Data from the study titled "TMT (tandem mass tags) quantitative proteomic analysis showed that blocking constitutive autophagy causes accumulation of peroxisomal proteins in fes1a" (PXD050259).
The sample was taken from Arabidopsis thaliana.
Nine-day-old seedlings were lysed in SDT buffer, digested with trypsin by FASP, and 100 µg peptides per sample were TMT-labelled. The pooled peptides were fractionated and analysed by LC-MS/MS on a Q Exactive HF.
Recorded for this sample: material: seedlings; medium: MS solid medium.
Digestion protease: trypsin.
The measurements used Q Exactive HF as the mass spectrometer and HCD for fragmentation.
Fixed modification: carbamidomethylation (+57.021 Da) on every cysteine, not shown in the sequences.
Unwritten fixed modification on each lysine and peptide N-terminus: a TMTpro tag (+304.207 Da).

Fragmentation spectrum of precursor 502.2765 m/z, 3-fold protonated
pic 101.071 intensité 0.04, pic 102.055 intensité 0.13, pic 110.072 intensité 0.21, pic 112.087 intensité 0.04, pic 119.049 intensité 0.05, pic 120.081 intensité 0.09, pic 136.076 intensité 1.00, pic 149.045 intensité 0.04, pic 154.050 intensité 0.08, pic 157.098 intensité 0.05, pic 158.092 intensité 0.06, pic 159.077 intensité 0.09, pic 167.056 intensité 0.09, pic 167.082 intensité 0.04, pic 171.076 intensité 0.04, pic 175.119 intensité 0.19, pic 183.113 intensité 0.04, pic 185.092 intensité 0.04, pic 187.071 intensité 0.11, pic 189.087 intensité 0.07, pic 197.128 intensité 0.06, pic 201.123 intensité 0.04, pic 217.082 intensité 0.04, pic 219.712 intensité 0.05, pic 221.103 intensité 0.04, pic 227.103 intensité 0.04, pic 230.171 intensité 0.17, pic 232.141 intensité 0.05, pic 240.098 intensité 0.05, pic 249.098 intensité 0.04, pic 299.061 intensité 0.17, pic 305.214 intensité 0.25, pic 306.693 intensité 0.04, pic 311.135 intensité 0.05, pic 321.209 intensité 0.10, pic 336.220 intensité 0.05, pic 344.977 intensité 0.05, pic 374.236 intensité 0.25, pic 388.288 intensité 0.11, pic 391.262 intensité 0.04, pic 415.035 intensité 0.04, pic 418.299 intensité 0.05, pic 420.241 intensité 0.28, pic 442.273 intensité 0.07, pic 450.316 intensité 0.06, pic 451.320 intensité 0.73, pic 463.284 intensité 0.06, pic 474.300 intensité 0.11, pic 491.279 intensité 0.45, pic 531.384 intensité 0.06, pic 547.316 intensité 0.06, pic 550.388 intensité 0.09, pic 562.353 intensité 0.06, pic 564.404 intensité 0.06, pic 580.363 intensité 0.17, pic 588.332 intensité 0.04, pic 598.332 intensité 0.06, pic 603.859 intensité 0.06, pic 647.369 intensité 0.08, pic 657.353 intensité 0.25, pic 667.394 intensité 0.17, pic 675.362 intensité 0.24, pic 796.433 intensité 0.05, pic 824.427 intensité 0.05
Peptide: DAPSYSEK (99%)
Formula: C54[13C]14H107N11[15N]4O22; Precursor mass error: +0.7 ppm; Explained intensity: 55%
Peak assignments: {"y1 +K": 451.320, "y2 +E": 580.363, "y3 +S": 667.394, "b1 +D": 420.241, "b2 +A": 491.279, "b3 +P": 588.332, "b4 +S": 675.362, "y2-H2O": 562.353, "b4-H2O": 657.353, "a2": 463.284, "a4": 647.369, "int. PS-CO": 157.098, "int. PS-H2O": 167.082, "int. PS": 185.092, "int. SE-CO": 189.087, "int. SE": 217.082, "imm. E": 102.055, "imm. Y": 136.076, "intact tag": 305.214}